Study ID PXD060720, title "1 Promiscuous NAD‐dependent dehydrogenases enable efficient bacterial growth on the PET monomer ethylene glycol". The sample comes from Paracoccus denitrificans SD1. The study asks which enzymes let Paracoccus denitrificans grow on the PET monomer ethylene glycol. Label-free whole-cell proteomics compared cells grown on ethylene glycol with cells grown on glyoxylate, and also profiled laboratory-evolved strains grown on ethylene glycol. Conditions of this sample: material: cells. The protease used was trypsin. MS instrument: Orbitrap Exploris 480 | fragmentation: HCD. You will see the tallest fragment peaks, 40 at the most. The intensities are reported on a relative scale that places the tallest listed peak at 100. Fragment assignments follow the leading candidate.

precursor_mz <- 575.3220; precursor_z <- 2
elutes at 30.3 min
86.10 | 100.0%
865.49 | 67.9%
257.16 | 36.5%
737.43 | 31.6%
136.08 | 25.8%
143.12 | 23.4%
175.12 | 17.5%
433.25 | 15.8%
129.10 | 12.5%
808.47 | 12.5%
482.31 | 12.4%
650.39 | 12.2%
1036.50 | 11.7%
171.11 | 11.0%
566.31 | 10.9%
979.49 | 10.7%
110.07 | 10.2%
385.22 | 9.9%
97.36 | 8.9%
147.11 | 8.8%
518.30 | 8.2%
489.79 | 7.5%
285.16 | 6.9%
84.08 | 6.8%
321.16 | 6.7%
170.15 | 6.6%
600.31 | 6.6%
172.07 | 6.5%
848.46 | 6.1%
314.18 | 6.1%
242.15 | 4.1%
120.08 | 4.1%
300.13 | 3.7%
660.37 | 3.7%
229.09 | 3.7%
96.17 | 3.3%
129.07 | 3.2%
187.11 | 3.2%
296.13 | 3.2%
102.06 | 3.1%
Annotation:
* 84.08 = immonium K-NH3
* 86.10 = immonium L/I
* 120.08 = immonium F
* 129.07 = GA internal
* 129.10 = y1-H2O
* 143.12 = GI-CO internal
* 147.11 = y1
* 171.11 = GI internal
* 172.07 = b3
* 242.15 = IGA internal
* 257.16 = a4
* 285.16 = b4
* 433.25 = y8++
* 489.79 = y9++
* 518.30 = y10++
* 650.39 = y5
* 737.43 = y6
* 808.47 = y7
* 848.46 = y8-NH3
* 865.49 = y8
Candidates, best first:
- GGGIGASFTVRK | confident
Chemical formula: C50H84N16O15
Calculated mass: 1148.6302 Da
Mass error: -0.7 ppm
Cleavages seen: 7 of 11
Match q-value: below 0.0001
Protein match: Large ribosomal subunit protein bL19 (rplS, A1B8V6)
Protein positions: 54-65
Order not shown by the fragments: F8-R11